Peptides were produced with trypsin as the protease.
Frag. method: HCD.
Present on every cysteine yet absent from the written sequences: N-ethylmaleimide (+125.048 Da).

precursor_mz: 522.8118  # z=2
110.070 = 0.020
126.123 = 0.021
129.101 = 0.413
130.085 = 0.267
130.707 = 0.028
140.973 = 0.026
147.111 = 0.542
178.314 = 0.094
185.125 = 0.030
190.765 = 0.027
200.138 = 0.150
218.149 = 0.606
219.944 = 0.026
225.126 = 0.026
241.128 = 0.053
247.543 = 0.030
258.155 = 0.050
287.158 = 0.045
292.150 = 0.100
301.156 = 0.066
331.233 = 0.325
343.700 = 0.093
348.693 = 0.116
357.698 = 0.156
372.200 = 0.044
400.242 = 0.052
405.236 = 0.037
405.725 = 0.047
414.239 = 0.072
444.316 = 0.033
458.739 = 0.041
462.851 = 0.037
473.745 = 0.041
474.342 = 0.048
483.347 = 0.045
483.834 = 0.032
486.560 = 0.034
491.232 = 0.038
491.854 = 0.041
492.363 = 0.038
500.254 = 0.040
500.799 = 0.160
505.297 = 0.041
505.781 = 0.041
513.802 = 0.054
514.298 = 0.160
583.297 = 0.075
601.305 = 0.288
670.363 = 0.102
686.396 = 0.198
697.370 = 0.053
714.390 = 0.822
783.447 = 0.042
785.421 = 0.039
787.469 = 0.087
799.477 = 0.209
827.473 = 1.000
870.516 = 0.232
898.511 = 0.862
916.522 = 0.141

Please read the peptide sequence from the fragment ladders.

Taking the precursor at m/z 522.8118 with its charge of 2+, we get a neutral mass of 1043.609 Da.

Series: y; read from: C-terminus; start: water plus a proton (19.018):
y1 147.111: +128.093 = K
y2 218.149: +71.038 = A
y3 331.233: +113.084 = L/I
y4 444.316: +113.083 = L/I
y? 787.469: +343.153 = a stretch of undetermined residues
From the final y ion to the whole peptide (MH+): 257.15 = a mass that would fit E + K, or R + T

The b ladder begins at 1.007 (a proton) and is read from the N-terminus:
b2 258.155: +257.148 = a mass that would fit E + K, or R + T
b3 372.200: +114.045 = N
b4 500.254: +128.054 = Q
b5 601.305: +101.051 = T
b6 714.390: +113.085 = L/I
b7 827.473: +113.083 = L/I
b8 898.511: +71.038 = A
Interval from the last b ion to the full peptide (MH+ less H2O): 128.09 = K

That gives <257.148>NQTLLAK; these steps do not settle the rest. L = Leu or Ile.

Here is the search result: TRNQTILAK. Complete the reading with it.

Gap 257.148 -> TR (257.149)
Its calculated mass is 1043.609 Da, and the precursor gives 1043.609.

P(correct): 99%
Peak labels: 147.11 y1 +K, 218.15 y2 +A, 331.23 y3 +L, 444.32 y4 +I, 787.47 y7 +NQT, 258.16 b2 +TR, 372.20 b3 +N, 500.25 b4 +Q, 601.31 b5 +T, 301.16 b5++, 714.39 b6 +I, 357.70 b6++, 827.47 b7 +L, 414.24 b7++, 898.51 b8 +A, 129.10 y1-H2O, 130.09 y1-NH3, 200.14 y2-H2O, 241.13 b2-NH3, 583.30 b5-H2O, 292.15 b5-H2O++, 697.37 b6-NH3, 348.69 b6-H2O++, 405.24 b7-H2O++, 405.73 b7-NH3++, 686.40 a6, 799.48 a7, 870.52 a8, 513.80 precursor-H2O++, 514.30 precursor-NH3++